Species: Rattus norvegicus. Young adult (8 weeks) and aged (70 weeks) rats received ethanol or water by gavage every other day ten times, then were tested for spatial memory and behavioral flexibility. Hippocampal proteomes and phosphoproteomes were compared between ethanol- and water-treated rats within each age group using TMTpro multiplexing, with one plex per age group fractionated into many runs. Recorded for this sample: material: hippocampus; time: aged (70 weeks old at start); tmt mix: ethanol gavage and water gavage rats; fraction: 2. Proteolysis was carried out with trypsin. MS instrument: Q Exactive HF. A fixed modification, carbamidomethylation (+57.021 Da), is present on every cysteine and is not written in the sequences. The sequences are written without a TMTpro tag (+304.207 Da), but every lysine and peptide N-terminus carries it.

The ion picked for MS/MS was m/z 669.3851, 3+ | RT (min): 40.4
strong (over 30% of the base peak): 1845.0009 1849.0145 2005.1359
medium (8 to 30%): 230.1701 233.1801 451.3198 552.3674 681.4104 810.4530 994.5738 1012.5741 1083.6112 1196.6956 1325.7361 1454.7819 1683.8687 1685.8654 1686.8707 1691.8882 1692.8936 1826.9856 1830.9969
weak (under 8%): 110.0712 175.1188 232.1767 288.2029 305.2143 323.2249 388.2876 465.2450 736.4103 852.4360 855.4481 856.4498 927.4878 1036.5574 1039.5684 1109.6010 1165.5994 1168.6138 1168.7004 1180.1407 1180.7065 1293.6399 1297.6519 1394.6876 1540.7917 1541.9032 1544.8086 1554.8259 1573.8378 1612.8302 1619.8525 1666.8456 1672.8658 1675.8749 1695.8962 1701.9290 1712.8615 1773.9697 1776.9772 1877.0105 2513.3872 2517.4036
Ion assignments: y1 (451.3198); y2 (552.3674); y3 (681.4104); y4 (810.4530); y6 (994.5738); y7 (1109.6010); y8 (1541.9032); b1 (465.2450); b3 (1012.5741); b4 (1083.6112); b5 (1196.6956); b6 (1325.7361); b7 (1454.7819); a5 (1168.7004); cleaved tag (305.2143)
Candidate: CKDALEETK, confident, 99%
Modifications: only the fixed ones; Monoisotopic mass: 2005.1336 Da; Explained intensity: 21%; Bond coverage: 8 of 8; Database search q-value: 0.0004; Protein's organism: Rattus norvegicus; Observed mass: 2005.133 Da